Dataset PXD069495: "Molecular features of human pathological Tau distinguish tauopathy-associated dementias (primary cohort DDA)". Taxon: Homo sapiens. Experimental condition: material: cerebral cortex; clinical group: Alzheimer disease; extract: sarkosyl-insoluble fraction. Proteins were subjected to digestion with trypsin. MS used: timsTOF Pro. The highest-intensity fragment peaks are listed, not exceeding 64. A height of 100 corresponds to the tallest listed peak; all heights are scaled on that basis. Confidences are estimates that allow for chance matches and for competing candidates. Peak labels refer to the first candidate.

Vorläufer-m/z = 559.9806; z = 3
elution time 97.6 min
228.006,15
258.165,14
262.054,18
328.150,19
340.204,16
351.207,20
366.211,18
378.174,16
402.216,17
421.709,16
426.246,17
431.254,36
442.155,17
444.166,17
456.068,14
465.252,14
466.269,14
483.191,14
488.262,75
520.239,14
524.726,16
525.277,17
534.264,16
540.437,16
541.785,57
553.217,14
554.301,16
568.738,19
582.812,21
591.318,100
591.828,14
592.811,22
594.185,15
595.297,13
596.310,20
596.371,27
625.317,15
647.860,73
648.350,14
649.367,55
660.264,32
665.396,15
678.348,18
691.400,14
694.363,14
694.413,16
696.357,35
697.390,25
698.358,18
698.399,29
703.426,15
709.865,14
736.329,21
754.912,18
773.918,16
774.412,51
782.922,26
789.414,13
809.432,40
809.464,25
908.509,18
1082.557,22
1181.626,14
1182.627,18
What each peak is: y3 (351.207) | y4 (488.262) | y5 (625.317) | y6 (696.357) | y7 (809.432) | y8 (908.509) | y9 (1082.557) | y9(2+) (541.785) | y10 (1181.626) | y10(2+) (591.318) | y11(2+) (647.860) | y12(2+) (697.390) | y14(2+) (782.922) | b6 (596.371) | y10-17(2+) (582.812) | y14-17(2+) (774.412) | b4-18 (366.211) | precursor-17(3+) (554.301) | y10 13C (1182.627)
Top hit: LGNVLVC(pam)VLAHHFGK, almost certain
Mods: propionamide on C7
Formula: C77H124N22O18S
Monoisotopic mass: 1676.9185 Da
Precursor error: +0.9 ppm
Cleavages seen: 11 of 14
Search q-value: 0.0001
Species: Homo sapiens
Measured neutral mass: 1676.920 Da